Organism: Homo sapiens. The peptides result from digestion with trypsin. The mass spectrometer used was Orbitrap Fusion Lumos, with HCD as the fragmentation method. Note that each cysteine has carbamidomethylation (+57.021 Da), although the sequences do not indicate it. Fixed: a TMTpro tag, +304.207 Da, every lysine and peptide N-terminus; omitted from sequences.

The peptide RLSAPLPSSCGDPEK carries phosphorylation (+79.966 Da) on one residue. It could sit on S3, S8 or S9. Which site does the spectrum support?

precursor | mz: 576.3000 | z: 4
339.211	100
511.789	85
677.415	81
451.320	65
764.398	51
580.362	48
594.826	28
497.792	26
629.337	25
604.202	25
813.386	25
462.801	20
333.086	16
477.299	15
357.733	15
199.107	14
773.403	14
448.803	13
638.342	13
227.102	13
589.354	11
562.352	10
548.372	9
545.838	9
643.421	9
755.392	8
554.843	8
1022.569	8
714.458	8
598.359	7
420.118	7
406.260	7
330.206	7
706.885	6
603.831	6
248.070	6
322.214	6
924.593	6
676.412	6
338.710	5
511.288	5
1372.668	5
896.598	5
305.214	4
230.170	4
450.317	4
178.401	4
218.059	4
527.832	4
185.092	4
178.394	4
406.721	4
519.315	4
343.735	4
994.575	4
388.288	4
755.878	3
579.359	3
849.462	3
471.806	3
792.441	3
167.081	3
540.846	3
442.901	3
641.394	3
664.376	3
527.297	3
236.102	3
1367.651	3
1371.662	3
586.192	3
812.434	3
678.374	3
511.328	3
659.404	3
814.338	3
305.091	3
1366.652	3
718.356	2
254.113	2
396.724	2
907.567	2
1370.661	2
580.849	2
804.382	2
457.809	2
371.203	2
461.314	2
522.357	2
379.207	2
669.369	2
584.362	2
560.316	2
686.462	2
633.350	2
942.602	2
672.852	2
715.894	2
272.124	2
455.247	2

Ion(s) b4++ at 406.721, b6++ at 511.789 and b6 at 1022.569: match for S3, no match for S8. The modification must be on S3, not on S9, to fit b6++ at 511.789, b8++ at 603.831 and b6 at 1022.569. Site assignment: S3 (RLS(+79.97)APLPSSCGDPEK).

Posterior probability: 99%
Assignments: 167.08 int PS-H2O, 185.09 int PS, 199.11 int PE-CO, 218.06 int CG, 227.10 int PE, 248.07 int SC, 254.11 int PSS-H2O, 272.12 int PSS, 305.09 int SCG, 305.21 cleaved tag, 322.21 b3-H3PO4++, 330.21 y3-H2O++, 333.09 int CGD, 339.21 y3++, 357.73 b4-H3PO4++, 371.20 b3++, 396.72 y4++, 406.26 b5-H3PO4++, 406.72 b4++, 420.12 int SCGD, 451.32 y1, 455.25 b5++, 461.31 b1, 462.80 b6-H3PO4++, 511.33 b7-H3PO4++, 511.79 b6++, 554.84 b8-H3PO4++, 560.32 b7++, 562.35 y2-H2O, 580.36 y2, 594.83 b8-H2O++, 598.36 b9-H3PO4++, 603.83 b8++, 604.20 int PSSCGD, 638.34 b9-H2O++, 643.42 b3-H3PO4, 659.40 y3-H2O, 677.42 y3, 678.37 b10-H3PO4++, 706.89 b11-H3PO4++, 714.46 b4-H3PO4, 718.36 b10-H2O++, 755.88 b11++, 764.40 b12-H3PO4++, 792.44 y4, 804.38 b12-H2O++, 812.43 b4, 813.39 b12++, 849.46 y5, 924.59 b6-H3PO4, 994.58 a6, 1022.57 b6